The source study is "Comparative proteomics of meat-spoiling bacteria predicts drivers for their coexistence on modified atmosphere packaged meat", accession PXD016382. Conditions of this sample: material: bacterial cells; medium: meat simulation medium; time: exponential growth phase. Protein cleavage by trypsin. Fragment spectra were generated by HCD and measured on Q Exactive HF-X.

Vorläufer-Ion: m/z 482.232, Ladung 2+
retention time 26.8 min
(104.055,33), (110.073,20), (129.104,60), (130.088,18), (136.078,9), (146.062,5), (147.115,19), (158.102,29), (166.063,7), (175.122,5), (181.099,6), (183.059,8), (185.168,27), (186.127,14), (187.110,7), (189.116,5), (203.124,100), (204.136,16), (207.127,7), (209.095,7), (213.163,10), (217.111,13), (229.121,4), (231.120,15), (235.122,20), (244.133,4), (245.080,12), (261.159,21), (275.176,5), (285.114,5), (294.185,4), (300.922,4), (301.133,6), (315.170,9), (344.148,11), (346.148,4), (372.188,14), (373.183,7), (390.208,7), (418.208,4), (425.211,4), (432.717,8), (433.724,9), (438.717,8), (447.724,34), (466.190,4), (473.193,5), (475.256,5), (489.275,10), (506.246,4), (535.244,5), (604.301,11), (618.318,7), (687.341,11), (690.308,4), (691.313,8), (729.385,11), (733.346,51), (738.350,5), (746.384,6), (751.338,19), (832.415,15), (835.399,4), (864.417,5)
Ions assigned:
* 147.12 = y_1 +K
* 261.16 = y_2 +N
* 390.21 = y_3 +E
* 489.28 = y_4 +V
* 618.32 = y_5 +E
* 733.35 = y_6 +D
* 832.42 = y_7 +V
* 231.12 = b_2 +MV
* 346.15 = b_3 +D
* 129.10 = y_1-H2O
* 130.09 = y_1-NH3
* 244.13 = y_2-NH3
* 203.12 = a_2
* 344.15 = int VDE
* 473.19 = int DEVE
* 104.06 = immonium M
Rank 1: MVDEVENK - 99%
PTMs: none
Formula: C39H66N10O16S
Calculated mass: 962.4379 Da
Matched intensity: 46%
Bond coverage: 7 of 7
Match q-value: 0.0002
From protein: Transcriptional repressor NrdR (nrdR, A0AAW9JWU6)
Residues: 87-94